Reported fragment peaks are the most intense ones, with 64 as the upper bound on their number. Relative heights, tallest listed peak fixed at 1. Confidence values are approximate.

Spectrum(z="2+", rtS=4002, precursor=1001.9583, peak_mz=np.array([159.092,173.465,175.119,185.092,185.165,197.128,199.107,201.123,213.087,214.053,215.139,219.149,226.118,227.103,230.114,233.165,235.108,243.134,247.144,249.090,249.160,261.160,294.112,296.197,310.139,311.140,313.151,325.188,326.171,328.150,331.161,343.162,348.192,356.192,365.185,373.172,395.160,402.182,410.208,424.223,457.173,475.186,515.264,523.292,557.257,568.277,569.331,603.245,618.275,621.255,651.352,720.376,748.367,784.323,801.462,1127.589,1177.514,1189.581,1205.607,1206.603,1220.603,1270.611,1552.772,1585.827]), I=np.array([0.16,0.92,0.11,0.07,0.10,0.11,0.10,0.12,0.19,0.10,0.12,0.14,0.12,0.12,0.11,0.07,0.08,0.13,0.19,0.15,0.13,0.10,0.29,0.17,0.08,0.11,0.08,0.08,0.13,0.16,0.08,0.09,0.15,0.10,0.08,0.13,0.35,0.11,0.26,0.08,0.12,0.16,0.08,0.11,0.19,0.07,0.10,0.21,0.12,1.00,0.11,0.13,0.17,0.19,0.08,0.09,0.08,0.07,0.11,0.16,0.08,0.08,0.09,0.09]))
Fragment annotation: y2 +M(+15.99)Q = 294.112, y3 +T = 395.160, y5 +PE = 621.255, y6 +Y = 784.323, b2 +VF = 247.144, b3 +Y = 410.208, b4 +L = 523.292, b6 +AG = 651.352, y2-CH4SO = 230.114, y3-CH4SO = 331.161, y5-CH4SO = 557.257, y5-H2O = 603.245, b7-NH3 = 748.367, a2 = 219.149, internal PET-H2O = 310.139, internal PDI = 326.171, internal PET = 328.150, internal YLA = 348.192, internal LAGN = 356.192, internal FYL = 424.223, internal PETM(+15.99) = 475.186, internal PDIEY = 618.275
Assignment: VFYLAGNPDIEYPETM(+15.99)Q [0.99]
Modifications: oxidation on M16 | Formula: C91H131N19O30S | Precursor mass error: -0.5 ppm | Cleavages seen: 8 of 16 | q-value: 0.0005 | Observed mass: 2001.902 Da | Peptide ends: one end was not made by the enzyme | Order taken from the database: V1-F2, A5-G6, N7-E11, P13-E14, M16-Q17

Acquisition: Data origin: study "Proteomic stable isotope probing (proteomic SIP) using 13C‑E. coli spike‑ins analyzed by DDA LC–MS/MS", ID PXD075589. Sample details: organism: mouse gut microbiome with Escherichia coli spike-in; material: feces peptides spiked with E. coli peptides; treatment: 13C-labeled E. coli peptide spike-in; dose: 2 atom% 13C. The digest was prepared with trypsin. The mass spectrometer used was Orbitrap Fusion, with HCD as the fragmentation method.